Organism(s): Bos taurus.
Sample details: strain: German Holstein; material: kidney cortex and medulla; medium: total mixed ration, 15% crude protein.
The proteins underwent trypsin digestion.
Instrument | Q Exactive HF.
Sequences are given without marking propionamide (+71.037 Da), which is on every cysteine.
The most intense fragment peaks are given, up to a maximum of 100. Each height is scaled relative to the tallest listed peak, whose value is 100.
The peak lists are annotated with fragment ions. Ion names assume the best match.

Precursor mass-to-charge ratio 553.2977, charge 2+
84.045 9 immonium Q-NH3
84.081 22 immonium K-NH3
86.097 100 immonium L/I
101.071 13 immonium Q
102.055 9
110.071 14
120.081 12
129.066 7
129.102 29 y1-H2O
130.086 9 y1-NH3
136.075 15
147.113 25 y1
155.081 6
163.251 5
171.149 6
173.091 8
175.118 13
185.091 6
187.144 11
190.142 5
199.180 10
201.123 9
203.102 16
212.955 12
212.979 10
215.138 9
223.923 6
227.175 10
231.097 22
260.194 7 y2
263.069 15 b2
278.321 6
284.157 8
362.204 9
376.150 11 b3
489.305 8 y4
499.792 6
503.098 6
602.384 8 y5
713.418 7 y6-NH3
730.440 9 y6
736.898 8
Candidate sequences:
  M(+15.99)DIQLTQLK 0.99
Modified residues: oxidation on M1; Elemental formula: C47H84N12O16S; Calculated mass: 1104.5849 Da; Precursor mass error: -3.7 ppm; Backbone bonds with an ion: 6 of 8; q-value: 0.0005; Observed mass: 1104.581 Da